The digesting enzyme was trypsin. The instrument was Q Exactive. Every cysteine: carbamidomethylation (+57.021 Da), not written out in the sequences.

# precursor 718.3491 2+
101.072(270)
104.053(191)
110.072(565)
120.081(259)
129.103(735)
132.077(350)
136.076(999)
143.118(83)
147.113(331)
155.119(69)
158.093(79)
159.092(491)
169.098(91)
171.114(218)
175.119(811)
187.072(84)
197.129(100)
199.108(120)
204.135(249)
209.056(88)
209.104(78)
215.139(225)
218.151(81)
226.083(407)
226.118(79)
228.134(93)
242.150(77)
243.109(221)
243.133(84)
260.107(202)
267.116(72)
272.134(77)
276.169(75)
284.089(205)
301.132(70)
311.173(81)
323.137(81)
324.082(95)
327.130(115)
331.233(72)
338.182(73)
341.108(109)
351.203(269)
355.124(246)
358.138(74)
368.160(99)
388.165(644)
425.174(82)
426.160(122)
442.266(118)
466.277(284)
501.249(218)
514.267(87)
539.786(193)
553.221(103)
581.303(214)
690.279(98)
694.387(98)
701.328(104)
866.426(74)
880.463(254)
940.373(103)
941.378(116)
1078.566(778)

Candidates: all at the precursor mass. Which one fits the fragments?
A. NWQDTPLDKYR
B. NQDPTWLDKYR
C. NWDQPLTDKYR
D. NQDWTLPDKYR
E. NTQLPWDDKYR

Candidate B. Matching the b and y ions to the spectrum gives 6 for A, 10 for B, 5 for C, 8 for D and 4 for E.

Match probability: 0.99
Annotation: imm Y = 136.076; y1 = 175.119; y8 = 1078.566; imm W = 159.092; b2-NH3 = 226.083; y3 = 466.277; imm Q = 101.072; y6 = 880.463; b2 = 243.109; y4 = 581.303; y8^2 = 539.786; b3-NH3 = 341.108; y5 = 694.387; y1-NH3 = 158.093; b3 = 358.138; y2 = 338.182